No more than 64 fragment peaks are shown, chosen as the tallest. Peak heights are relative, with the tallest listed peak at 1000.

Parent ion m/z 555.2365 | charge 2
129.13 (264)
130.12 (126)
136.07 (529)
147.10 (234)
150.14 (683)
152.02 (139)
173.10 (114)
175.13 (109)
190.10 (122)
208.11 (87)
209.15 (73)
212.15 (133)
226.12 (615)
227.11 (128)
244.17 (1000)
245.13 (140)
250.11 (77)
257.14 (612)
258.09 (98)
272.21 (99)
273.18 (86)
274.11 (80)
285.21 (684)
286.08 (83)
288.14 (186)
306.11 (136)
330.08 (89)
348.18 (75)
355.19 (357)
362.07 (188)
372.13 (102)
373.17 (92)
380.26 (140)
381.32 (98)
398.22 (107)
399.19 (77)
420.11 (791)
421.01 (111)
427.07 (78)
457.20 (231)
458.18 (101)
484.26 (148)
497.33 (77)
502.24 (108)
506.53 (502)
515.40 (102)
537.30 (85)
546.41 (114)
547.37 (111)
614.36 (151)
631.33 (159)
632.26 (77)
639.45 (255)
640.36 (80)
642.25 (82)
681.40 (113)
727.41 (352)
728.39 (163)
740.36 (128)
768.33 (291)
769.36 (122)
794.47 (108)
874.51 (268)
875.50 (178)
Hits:
* HFIS[Phospho]GDEPK [99%]
Modifications: phosphorylation on S4 | Chemical formula: C46H69N12O18P | Precursor mass error: -0.5 ppm | Share of listed intensity explained: 44% | Protein: 2',3'-cyclic-nucleotide 3'-phosphodiesterase (Cnp, P16330) | Residues: 224-232 | Protein's organism: Mus musculus | Neutral mass: 1108.458 Da | Stretches of unproven order: H1-F2, S4-E7
Peak annotations: 129.13 [y1-H2O], 147.10 [y1], 226.12 [y2-H2O], 244.17 [y2], 257.14 [a2], 285.21 [b2], 380.26 [b3-H2O], 398.22 [b3], 506.53 [parent-H3PO4^2+], 546.41 [parent-H2O^2+], 614.36 [y6-H3PO4], 727.41 [y7-H3PO4], 728.39 [y7-H3PO4 iso1], 768.33 [b7-H3PO4], 769.36 [b7-H3PO4 iso1], 874.51 [y8-H3PO4], 875.50 [y8-H3PO4 iso1]

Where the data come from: The sample under study is from Mus musculus. Spectrometer: Orbitrap Fusion Lumos. MS2 resolution: low (0.5 m/z tolerance).